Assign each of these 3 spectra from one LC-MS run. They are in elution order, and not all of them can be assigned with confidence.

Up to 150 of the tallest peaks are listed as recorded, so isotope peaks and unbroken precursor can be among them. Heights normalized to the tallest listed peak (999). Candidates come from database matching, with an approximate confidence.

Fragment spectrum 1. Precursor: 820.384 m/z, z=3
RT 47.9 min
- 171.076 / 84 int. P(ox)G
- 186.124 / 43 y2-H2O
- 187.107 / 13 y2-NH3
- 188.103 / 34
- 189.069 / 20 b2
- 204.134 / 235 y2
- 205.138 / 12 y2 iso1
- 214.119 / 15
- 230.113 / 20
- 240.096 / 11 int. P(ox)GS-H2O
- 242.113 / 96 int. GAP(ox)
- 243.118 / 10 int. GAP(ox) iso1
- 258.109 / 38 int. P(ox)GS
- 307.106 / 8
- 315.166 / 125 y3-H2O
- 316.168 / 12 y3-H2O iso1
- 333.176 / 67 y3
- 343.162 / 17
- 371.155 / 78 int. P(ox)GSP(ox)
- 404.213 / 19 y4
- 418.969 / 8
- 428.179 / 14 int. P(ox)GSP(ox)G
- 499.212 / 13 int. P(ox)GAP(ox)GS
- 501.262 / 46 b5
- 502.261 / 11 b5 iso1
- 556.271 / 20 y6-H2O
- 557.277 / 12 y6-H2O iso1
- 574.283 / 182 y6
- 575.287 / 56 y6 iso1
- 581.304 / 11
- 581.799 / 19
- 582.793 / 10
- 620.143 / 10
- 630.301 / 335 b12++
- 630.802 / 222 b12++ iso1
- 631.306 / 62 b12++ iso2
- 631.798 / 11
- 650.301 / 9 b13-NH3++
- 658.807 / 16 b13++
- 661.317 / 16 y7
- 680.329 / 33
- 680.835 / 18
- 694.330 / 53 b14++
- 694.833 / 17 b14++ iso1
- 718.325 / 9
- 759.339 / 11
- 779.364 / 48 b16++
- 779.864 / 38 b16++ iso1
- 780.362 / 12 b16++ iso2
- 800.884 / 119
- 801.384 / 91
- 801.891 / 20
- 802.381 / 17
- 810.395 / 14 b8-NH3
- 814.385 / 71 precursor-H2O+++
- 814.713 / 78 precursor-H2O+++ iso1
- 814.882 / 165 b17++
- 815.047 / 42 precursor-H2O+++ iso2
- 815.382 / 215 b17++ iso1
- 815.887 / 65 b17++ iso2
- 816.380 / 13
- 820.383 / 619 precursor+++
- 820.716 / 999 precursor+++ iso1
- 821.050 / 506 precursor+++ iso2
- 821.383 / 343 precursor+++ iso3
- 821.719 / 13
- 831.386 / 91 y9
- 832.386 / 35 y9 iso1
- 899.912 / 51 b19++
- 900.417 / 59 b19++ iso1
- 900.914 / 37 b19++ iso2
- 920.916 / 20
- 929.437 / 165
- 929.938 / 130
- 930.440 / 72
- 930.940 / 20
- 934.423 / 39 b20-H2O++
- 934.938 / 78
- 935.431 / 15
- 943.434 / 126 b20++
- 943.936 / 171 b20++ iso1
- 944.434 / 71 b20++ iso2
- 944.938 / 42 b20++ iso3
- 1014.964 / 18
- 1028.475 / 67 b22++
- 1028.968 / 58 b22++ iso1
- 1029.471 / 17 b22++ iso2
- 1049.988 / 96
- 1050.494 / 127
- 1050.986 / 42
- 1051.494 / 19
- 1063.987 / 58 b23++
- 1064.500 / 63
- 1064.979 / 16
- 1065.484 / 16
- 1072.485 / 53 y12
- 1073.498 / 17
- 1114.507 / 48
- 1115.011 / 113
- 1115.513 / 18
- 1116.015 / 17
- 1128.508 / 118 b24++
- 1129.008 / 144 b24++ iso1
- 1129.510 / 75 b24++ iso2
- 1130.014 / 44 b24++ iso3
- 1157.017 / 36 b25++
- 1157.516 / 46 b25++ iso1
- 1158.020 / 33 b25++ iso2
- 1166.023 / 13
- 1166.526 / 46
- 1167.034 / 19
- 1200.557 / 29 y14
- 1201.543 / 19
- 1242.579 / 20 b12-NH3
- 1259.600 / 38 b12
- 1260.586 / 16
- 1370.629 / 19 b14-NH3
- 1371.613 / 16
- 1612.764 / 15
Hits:
1) GMVGRP(ox)GRP(ox)GFDGAP(ox)GAP(ox)GSP(ox)GAEGK (prob. 0.75)

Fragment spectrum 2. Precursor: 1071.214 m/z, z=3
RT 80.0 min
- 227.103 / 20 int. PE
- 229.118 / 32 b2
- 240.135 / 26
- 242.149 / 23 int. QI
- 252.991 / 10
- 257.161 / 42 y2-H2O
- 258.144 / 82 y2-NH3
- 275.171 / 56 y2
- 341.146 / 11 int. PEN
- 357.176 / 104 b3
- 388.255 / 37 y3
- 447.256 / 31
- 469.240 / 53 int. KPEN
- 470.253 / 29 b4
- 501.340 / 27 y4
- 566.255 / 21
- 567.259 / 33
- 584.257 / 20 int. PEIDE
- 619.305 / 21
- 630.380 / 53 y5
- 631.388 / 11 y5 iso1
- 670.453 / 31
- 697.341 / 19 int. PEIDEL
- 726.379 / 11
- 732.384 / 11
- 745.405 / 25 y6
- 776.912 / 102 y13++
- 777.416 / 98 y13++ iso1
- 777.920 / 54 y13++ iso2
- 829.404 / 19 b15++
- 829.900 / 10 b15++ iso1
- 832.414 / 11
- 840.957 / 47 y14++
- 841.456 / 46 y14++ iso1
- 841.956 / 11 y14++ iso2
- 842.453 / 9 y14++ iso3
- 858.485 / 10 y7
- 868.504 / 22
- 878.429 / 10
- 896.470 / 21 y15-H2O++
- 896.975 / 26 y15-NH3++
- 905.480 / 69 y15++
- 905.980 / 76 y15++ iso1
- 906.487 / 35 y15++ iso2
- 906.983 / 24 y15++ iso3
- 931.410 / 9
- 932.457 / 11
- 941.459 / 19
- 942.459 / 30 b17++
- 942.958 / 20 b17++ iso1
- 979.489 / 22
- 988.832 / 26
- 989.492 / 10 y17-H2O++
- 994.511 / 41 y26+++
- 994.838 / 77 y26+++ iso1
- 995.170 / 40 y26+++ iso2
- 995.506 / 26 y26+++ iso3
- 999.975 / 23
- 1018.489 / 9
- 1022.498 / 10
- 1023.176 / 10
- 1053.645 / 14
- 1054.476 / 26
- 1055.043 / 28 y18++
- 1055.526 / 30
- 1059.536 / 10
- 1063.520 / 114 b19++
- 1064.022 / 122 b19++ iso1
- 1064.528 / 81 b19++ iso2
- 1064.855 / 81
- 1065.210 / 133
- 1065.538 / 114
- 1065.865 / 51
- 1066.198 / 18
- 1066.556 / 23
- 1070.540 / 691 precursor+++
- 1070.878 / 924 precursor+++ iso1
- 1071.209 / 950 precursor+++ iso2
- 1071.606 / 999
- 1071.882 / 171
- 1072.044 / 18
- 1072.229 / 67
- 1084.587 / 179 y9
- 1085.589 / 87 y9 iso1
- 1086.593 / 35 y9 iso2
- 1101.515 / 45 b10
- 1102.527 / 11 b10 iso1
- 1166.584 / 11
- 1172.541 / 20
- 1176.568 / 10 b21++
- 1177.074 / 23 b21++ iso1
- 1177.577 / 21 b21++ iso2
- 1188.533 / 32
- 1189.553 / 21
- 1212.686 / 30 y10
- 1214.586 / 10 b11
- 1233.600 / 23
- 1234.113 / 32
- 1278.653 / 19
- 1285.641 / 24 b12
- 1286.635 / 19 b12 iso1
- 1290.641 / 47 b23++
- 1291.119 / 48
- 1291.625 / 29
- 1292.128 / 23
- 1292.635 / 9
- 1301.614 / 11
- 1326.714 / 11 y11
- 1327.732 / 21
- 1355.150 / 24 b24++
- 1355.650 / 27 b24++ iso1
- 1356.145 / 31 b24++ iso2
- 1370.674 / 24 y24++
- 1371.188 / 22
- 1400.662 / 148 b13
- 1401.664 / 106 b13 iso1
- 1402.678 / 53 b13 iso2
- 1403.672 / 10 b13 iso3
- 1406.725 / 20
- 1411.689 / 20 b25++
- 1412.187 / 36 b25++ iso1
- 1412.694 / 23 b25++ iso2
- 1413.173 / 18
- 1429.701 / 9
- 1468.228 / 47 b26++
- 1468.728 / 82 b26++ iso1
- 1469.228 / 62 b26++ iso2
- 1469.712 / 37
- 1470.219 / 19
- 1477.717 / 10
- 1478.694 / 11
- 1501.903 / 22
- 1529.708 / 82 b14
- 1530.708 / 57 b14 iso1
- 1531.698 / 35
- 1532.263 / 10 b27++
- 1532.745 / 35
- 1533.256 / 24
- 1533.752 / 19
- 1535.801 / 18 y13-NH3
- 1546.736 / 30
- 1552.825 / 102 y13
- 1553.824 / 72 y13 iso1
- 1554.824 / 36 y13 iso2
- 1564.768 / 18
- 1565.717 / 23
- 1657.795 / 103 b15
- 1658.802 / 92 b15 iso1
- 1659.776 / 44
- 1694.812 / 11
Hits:
1) LDQISESGRDLADEKPENKPEIDELLQK isolated at M+2 (prob. 0.99)

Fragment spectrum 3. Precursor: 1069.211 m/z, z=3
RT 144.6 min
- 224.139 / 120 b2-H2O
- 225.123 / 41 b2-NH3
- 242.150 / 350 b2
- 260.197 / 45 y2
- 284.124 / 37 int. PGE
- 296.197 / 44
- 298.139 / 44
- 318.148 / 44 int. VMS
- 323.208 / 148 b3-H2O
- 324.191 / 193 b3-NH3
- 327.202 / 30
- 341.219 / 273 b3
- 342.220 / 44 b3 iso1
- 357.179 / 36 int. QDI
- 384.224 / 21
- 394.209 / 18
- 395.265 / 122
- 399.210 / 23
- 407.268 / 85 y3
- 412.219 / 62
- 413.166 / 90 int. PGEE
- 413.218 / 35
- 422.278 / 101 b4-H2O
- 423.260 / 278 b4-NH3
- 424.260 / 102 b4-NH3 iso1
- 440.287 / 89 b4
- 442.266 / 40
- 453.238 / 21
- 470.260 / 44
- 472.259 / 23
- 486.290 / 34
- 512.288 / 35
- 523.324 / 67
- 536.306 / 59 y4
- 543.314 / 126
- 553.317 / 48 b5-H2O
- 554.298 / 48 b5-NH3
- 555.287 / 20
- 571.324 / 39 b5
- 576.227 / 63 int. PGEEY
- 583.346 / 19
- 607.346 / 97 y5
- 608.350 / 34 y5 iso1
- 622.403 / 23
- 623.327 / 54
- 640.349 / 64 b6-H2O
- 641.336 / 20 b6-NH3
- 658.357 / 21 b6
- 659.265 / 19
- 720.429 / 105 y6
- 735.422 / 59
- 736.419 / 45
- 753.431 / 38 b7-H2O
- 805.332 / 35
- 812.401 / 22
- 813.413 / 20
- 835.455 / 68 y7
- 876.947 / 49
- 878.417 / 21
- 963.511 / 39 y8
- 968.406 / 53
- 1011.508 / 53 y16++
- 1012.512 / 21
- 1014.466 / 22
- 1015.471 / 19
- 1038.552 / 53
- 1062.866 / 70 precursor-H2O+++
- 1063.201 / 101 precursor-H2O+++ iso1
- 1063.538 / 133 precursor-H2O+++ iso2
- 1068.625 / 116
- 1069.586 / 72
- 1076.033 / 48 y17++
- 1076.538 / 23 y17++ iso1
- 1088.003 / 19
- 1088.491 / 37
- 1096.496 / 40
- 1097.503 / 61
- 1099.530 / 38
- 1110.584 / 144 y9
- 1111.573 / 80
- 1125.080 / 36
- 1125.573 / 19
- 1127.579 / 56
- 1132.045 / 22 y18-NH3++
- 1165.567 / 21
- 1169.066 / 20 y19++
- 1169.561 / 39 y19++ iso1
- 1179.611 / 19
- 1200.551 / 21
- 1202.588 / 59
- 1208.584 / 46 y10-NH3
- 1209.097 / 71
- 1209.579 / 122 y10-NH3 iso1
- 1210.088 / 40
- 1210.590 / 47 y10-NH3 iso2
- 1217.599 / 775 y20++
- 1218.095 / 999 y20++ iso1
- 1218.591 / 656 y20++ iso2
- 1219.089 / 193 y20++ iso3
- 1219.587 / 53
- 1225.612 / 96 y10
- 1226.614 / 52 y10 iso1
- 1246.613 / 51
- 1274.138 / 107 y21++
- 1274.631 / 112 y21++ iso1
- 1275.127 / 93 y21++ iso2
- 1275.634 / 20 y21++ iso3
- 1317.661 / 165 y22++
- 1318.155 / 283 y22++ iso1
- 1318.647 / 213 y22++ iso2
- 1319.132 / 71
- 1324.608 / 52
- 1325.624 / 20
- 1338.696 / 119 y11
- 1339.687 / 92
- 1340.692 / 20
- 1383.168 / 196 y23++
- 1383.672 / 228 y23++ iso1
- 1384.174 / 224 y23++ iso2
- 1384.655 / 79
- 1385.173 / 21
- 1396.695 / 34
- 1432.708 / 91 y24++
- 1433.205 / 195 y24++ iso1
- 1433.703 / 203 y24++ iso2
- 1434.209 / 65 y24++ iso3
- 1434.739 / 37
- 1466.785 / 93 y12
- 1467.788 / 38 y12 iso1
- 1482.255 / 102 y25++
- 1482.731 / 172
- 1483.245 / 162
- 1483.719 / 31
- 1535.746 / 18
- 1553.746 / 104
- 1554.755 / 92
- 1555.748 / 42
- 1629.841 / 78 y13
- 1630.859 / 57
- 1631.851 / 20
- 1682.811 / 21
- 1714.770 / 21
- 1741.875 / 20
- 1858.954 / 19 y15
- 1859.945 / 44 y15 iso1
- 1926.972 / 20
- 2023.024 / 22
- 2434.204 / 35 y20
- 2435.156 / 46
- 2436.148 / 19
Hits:
1) QIVVMSLPGEEYTQYKLDFQDIAEFIK isolated at M+1 (prob. 0.99)

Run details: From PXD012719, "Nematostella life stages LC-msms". This sample is of Nematostella vectensis origin. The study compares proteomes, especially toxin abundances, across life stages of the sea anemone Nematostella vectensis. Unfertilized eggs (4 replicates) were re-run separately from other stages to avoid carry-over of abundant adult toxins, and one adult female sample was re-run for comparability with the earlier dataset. Proteolysis: trypsin. Acquired on Q Exactive with HCD.